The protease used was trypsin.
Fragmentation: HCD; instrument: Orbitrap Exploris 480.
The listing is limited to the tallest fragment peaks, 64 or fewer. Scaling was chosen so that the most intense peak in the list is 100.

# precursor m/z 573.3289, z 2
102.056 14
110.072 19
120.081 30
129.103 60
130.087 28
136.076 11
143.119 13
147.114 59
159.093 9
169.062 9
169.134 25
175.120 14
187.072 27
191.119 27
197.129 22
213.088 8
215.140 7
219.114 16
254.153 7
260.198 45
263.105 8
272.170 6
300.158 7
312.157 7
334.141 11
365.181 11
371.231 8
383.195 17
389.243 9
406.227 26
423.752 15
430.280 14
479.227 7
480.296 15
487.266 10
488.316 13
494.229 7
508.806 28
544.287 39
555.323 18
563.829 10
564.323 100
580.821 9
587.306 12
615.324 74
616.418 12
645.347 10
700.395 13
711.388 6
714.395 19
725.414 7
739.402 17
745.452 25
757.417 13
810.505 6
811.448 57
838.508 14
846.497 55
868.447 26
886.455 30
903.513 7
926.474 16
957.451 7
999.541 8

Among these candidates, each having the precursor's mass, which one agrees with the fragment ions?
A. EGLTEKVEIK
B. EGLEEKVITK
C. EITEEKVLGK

Option: A; peptide: EGLTEKVEIK.

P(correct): 99%
Interpreted peaks: 102.056: a1; 129.103: y1-H2O; 130.087: y1-NH3; 147.114: y1; 169.062: b2-H2O; 187.072: b2; 197.129: internal LT-H2O; 215.140: internal LT; 260.198: y2; 300.158: b3; 371.231: y3-H2O; 383.195: b4-H2O; 389.243: y3; 423.752: y7++; 480.296: y8++; 488.316: y4; 508.806: y9++; 564.323: p-H2O++; 739.402: b7-H2O; 745.452: y6; 757.417: b7; 846.497: y7; 868.447: b8-H2O; 886.455: b8; 999.541: b9